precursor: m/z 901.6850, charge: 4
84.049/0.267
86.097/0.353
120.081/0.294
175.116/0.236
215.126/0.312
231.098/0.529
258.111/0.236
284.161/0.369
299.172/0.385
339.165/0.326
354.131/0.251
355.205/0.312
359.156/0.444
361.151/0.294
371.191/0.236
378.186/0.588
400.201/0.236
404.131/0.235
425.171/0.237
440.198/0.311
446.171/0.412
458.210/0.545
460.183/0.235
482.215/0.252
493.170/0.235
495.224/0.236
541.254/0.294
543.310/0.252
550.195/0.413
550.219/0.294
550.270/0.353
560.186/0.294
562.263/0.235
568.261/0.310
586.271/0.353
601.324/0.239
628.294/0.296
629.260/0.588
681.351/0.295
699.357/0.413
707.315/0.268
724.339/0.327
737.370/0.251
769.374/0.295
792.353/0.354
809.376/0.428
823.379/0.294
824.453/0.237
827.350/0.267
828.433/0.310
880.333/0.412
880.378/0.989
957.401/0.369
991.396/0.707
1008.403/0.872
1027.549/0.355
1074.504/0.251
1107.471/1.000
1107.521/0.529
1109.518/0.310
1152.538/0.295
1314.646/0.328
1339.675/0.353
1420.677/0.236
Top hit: LQTENLQSLTEGLLGATHDFQSIVQGC(cam)LGDC(cam)AK
Est. probability: 0.90
Molecular formula: C152H247N43O54S2; Theoretical neutral mass: 3602.7345 Da; Mass error: -6.5 ppm; Explained intensity: 33%; Cleavages seen: 9 of 32; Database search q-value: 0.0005; Species: Homo sapiens; Measured neutral mass: 3602.711 Da
Matched peaks: 86.097 (immonium L/I); 120.081 (immonium F); 361.151 (y3-NH3+); 378.186 (y3+); 425.171 (int(ATHD)); 550.219 (y5+); 568.261 (b5-H2O+); 586.271 (b5+); 681.351 (b6-H2O+); 699.357 (b6+); 880.378 (y8+); 991.396 (y9-NH3+); 1008.403 (y9+); 1027.549 (b9+); 1107.471 (y10+); 1314.646 (b12+)

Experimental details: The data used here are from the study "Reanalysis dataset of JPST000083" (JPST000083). organism=Homo sapiens. Deep proteome profiling of a human induced pluripotent stem cell line by single-shot LC-MS/MS on a two-meter monolithic silica C18 capillary column without prefractionation. there are no experimental groups. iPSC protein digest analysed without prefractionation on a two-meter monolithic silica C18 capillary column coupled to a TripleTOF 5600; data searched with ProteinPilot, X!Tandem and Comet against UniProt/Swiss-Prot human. Conditions of this sample: strain: 414C2 induced pluripotent stem cell line; material: cells. Peptides were produced with trypsin as the protease. MS/MS acquired on TripleTOF 5600.